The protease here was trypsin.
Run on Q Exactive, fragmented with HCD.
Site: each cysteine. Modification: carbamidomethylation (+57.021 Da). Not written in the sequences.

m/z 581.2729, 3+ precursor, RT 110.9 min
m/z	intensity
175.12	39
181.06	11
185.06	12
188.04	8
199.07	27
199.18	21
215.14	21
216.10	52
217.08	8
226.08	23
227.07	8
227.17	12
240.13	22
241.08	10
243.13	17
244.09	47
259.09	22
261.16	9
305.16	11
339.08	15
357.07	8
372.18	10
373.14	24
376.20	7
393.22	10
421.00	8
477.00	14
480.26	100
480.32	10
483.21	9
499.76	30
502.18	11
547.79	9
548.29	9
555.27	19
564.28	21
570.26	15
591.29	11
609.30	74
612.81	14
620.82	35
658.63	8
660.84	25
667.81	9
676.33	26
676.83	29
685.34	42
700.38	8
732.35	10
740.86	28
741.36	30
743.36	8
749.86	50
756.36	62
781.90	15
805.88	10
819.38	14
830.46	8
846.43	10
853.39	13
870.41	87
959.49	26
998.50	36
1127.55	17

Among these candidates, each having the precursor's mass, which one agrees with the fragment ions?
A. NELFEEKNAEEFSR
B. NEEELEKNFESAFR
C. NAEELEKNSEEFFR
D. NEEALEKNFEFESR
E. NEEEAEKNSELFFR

Candidate B.

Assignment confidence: secure
Peak labels: y1 at 175.12, internal-ES-H2O at 199.07, internal-EL-CO at 215.14, a2 at 216.10, internal-ES at 217.08, b2-H2O at 226.08, b2-NH3 at 227.07, internal-EE-H2O at 241.08, internal-EL at 243.13, b2 at 244.09, internal-EE at 259.09, y2-NH3 at 305.16, internal-EEL at 372.18, b3 at 373.14, y3-NH3 at 376.20, y3 at 393.22, y4 at 480.26, y8^2+ at 499.76, b4 at 502.18, y9-H2O^2+ at 555.27, y9^2+ at 564.28, y5-H2O at 591.29, y5 at 609.30, y10^2+ at 620.82, y11-H2O^2+ at 676.33, y11-NH3^2+ at 676.83, y11^2+ at 685.34, y12-H2O^2+ at 740.86, y12-H2O^2+ 13C at 741.36, y12^2+ at 749.86, y6 at 756.36, y13-NH3^2+ at 805.88, y7-NH3 at 853.39, y7 at 870.41, y8 at 998.50, y9 at 1127.55